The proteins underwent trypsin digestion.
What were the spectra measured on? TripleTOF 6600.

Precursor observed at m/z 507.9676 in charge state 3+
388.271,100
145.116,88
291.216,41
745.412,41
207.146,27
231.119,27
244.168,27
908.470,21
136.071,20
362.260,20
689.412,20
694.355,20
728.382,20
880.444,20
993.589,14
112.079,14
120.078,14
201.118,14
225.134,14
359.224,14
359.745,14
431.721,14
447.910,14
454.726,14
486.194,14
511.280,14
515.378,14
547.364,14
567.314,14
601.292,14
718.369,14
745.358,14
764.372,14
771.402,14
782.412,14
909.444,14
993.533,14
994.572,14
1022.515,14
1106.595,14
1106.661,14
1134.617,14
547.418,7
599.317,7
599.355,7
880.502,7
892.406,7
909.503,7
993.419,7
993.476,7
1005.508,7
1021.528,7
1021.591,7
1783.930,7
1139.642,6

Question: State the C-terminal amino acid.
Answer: Lysine (K).

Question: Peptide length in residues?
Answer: A total of 10 residues.

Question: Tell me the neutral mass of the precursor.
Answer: 1520.881 Da, calculated as (m/z − 1.00728) × 3.

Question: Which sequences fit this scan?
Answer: (itraq4)-SLRDEYLLPK(itraq4) (near certain, 99%)

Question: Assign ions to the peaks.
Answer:
ion	m/z
y1+	291.22
y2+	388.27
b6++	454.73
b7++	511.28
b4-NH3+	599.32
b5-NH3+	728.38
b5+	745.41
b6+	908.47
b7+	1021.53
y7+	1021.59
b8+	1134.62

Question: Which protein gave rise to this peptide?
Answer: Cupredoxin (COLO4_17996, A0A1R3JAZ2), residues 244 to 253.

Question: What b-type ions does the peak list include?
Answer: b5, b6, b7 and b8.